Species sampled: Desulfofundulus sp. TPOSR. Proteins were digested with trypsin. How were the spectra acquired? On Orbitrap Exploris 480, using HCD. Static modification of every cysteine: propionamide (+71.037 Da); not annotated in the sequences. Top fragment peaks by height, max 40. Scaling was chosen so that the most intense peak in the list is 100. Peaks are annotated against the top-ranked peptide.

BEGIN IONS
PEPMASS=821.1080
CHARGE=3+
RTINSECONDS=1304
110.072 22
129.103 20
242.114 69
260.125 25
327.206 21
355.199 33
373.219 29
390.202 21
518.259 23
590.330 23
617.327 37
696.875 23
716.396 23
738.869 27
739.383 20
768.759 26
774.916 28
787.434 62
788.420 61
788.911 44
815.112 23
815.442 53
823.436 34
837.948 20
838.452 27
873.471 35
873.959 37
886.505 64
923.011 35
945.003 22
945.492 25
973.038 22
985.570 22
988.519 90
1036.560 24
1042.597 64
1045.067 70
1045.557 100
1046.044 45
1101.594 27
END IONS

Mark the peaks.
988.519: y18 2+, 1045.067: y19 2+, 242.114: b3-H2O, 1042.597: y10, 886.505: y8, 787.434: y7, 788.420: b15 2+, 815.442: precursor-NH3 3+, 617.327: y5, 873.471: b17 2+, 923.011: b18 2+, 823.436: y15 2+, 355.199: b4-H2O, 1101.594: y20 2+, 838.452: b16 2+ iso1, 738.869: b14 2+, 260.125: b3, 1036.560: b20 2+, 518.259: y4, 716.396: y6, 815.112: precursor-H2O 3+, 590.330: y11 2+, 985.570: y9, 945.003: y17 2+, 110.072: immonium H, 390.202: y3, 327.206: int. VVQ, 837.948: b16 2+, 129.103: y1-H2O

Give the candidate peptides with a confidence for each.
ASTILSKDHLESHGVVAVVQQDK
Assignment confidence: very strong
Competing matches: none found

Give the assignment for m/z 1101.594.
What appears at m/z 1101.594 is y20 2+, namely the last 20 residues (ILSKDHLESHGVVAVVQQDK), charge 2+.

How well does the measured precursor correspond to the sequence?
Calculated m/z 821.1064 implies an error of +2.0 ppm.

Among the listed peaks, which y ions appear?
y3, y4, y5, y6, y7, y8, y9, y10, y11, y15, y17, y18, y19 and y20.

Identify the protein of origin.
Heterodisulfide reductase subunit A (SAMN02745219_00967, A0A1M6DM15, Desulfofundulus thermosubterraneus), residues 903 to 925.